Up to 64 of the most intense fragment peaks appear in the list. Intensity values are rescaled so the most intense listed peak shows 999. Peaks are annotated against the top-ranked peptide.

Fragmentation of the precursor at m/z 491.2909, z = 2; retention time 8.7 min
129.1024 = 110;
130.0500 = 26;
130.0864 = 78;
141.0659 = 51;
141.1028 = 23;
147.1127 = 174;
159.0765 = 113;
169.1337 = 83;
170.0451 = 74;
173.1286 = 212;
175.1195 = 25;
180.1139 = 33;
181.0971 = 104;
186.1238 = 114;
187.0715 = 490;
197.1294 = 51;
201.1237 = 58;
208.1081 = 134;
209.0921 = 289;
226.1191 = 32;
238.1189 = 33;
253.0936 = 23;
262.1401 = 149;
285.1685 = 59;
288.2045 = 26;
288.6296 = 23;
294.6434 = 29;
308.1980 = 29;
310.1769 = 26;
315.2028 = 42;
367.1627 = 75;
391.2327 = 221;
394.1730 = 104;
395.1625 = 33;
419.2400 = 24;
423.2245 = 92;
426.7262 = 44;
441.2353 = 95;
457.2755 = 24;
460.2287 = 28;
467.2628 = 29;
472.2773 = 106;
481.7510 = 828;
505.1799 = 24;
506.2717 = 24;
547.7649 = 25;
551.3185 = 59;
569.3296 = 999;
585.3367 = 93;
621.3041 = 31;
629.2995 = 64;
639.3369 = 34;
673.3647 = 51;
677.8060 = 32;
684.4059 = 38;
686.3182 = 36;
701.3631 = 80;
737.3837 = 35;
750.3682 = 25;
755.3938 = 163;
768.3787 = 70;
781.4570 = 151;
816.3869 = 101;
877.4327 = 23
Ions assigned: 391.2327 y8^2+ | 173.1286 a2 | 147.1127 y1 | 781.4570 y8 | 129.1024 y1-H2O | 585.3367 y6 | 130.0864 y1-NH3 | 201.1237 b2 | 315.2028 y3 | 684.4059 y7 | 457.2755 y5
Peptide matches:
#1 TVPVQAAPAK [near certain, 99%]
Modified residues: none
Molecular formula: C44H76N12O13
Theoretical neutral mass: 980.5655 Da
Bond coverage: 6 of 9
Order not shown by the fragments: T1-V2, P8-A9

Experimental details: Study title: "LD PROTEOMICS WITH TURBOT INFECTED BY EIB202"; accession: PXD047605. Source species: Scophthalmus maximus. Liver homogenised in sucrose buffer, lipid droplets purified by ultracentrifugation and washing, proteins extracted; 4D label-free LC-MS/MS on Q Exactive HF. The sample: material: liver lipid droplets; time: 48 hours post-injection; treatment: PBS injection (control). enzyme=trypsin. Which instrument and fragmentation? Q Exactive HF and HCD.